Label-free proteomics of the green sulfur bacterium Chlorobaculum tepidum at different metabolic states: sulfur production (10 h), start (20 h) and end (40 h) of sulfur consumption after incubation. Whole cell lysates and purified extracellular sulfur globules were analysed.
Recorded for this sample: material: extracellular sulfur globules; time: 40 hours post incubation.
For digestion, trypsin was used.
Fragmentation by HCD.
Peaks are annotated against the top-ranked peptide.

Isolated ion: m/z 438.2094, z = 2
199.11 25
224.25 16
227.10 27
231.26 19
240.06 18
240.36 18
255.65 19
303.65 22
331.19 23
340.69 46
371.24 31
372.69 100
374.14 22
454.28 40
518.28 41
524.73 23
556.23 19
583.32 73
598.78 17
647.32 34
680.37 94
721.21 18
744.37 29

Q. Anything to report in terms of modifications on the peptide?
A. Yes, this peptide carries oxidation on M4.

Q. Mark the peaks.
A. 371.24 (y3 +PVR); 518.28 (y4 +M[+15.9949]); 647.32 (y5 +E); 744.37 (y6 +P); 372.69 (y6++); 454.28 (y4-CH4SO); 583.32 (y5-CH4SO); 680.37 (y6-CH4SO); 340.69 (y6-CH4SO++); 374.14 (internal PEM[+15.9949])

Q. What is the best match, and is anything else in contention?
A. MPEM[+15.9949]PVR
Estimated probability: 0.99

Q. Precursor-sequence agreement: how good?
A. The theoretical m/z is 438.2093, which gives an error of +0.2 ppm.